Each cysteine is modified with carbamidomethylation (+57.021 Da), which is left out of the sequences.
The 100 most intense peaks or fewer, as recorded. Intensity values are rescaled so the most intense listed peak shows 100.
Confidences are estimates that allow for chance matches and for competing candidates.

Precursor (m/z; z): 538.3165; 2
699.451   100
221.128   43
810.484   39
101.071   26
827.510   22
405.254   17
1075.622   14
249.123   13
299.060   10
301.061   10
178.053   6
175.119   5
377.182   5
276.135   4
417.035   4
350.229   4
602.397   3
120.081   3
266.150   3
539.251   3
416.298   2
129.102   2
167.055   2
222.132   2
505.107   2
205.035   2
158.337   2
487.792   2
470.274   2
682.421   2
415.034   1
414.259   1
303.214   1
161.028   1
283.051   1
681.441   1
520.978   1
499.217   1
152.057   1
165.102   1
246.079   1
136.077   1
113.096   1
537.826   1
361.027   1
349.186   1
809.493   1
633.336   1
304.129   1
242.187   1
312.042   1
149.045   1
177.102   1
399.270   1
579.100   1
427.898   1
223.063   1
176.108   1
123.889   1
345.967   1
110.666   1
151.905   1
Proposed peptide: TFQPSVLKR (99%)
Mods: none | Chemical formula: C49H82N14O13 | Mass error: -0.1 ppm | Intensity explained: 83% | Bond coverage: 7 of 8 | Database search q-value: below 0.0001 | Species: Escherichia coli
Fragment assignments: 101.071 [immonium Q]; 120.081 [immonium F]; 175.119 [y1]; 221.128 [a2]; 222.132 [a2 isotope]; 242.187 [int. LK]; 249.123 [b2]; 276.135 [int. FQ]; 303.214 [y2]; 349.186 [a3]; 350.229 [y6++]; 377.182 [b3]; 399.270 [y3-NH3]; 405.254 [y7-H2O++]; 414.259 [y7++]; 416.298 [y3]; 487.792 [y8++]; 602.397 [y5]; 681.441 [y6-H2O]; 682.421 [y6-NH3]; 699.451 [y6]; 809.493 [y7-H2O]; 810.484 [y7-NH3]; 827.510 [y7]; 1075.622 [precursor]

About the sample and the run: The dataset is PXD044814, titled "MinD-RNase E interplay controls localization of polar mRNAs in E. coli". Source species: Escherichia coli. Digestion was done with trypsin. Instrument: Q Exactive Plus. The peak lists were processed by MaxQuant, which moves fragments of known charge to their 1+ m/z.